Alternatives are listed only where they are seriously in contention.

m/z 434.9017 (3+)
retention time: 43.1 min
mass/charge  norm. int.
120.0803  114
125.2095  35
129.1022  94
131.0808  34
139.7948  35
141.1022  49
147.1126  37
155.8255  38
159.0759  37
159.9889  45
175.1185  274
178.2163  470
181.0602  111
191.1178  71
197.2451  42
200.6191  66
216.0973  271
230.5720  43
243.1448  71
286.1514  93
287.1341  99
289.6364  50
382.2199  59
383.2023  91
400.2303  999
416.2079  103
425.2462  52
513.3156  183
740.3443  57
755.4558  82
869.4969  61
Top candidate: SQAFNK[GG]LPQR
P(correct): 0.99
PTMs: a diglycine remnant of ubiquitin on K6
Elemental formula: C56H91N19O17
Monoisotopic mass: 1301.6840 Da
Precursor error: -0.6 ppm
Explained intensity: 62%
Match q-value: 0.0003
Protein: UbiA prenyltransferase domain-containing protein 1 (UBIAD1, Q9Y5Z9)
Species: Homo sapiens
Measured neutral mass: 1301.683 Da
Stretches of unproven order: S1-Q2, P8-Q9
Marked peaks: 120.08 (immonium F), 175.12 (y1), 200.62 (y3 2+), 216.10 (b2), 286.15 (y2-NH3), 287.13 (b3), 382.22 (y3-H2O), 383.20 (y3-NH3), 400.23 (y3), 513.32 (y4), 755.46 (y5), 869.50 (y6)

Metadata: The specimen is from Homo sapiens. Sample details: strain: HEK293T; material: cells; genotype: mysterin ATPase mutant (K2426A/K2775A) overexpression; extract: K-ε-GG ubiquitin remnant peptide enrichment. The sample was digested using trypsin. Recorded with HCD fragmentation (instrument: Orbitrap Fusion Lumos).